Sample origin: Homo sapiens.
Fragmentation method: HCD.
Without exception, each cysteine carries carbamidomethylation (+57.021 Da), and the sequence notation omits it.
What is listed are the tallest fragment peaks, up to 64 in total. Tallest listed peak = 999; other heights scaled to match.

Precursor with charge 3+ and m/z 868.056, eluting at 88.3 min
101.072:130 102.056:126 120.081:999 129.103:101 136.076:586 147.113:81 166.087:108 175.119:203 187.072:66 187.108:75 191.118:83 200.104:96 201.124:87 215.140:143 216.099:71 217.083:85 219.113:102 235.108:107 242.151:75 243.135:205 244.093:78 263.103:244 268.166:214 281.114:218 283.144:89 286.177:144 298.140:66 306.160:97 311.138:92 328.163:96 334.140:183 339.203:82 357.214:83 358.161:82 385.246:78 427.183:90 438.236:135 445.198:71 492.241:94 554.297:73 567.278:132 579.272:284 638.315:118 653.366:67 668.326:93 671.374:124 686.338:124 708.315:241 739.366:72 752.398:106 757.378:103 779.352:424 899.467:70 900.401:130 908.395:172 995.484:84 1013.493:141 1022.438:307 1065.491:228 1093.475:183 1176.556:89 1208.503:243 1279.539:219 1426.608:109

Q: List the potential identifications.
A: LEDSLQAQQYFADANEAESWMR 99%

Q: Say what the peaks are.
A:
* 101.072 = imm. Q
* 102.056 = imm. E
* 120.081 = imm. F
* 136.076 = imm. Y
* 175.119 = y(1)
* 187.072 = AD internal
* 191.118 = FA-CO internal
* 200.104 = QA internal
* 201.124 = SL internal
* 215.140 = a(2)
* 216.099 = NE-CO internal
* 217.083 = ES internal
* 219.113 = FA internal
* 242.151 = LQ internal
* 243.135 = b(2)
* 244.093 = NE internal
* 283.144 = YF-CO internal
* 306.160 = y(2)
* 311.138 = YF internal
* 328.163 = QAQ internal
* 334.140 = FAD internal
* 358.161 = b(3)
* 427.183 = b(4)-H2O
* 445.198 = b(4)
* 492.241 = y(3)
* 579.272 = y(4)
* 668.326 = b(6)-H2O
* 686.338 = b(6)
* 708.315 = y(5)
* 739.366 = b(7)-H2O
* 757.378 = b(7)
* 779.352 = y(6)
* 908.395 = y(7)
* 995.484 = b(9)-H2O
* 1013.493 = b(9)
* 1022.438 = y(8)
* 1093.475 = y(9)
* 1176.556 = b(10)
* 1208.503 = y(10)
* 1279.539 = y(11)
* 1426.608 = y(12)

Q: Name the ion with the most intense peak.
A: The ion at m/z 120.081 is imm. F, corresponding to the immonium ion of phenylalanine.

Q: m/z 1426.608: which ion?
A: The ion y(12) accounts for m/z 1426.608: the last 12 residues (FADANEAESWMR), charge 1+.

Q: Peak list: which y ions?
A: y1, y2, y3, y4, y5, y6, y7, y8, y9, y10, y11 and y12.

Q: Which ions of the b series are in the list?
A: b2, b3, b4, b6, b7, b9 and b10.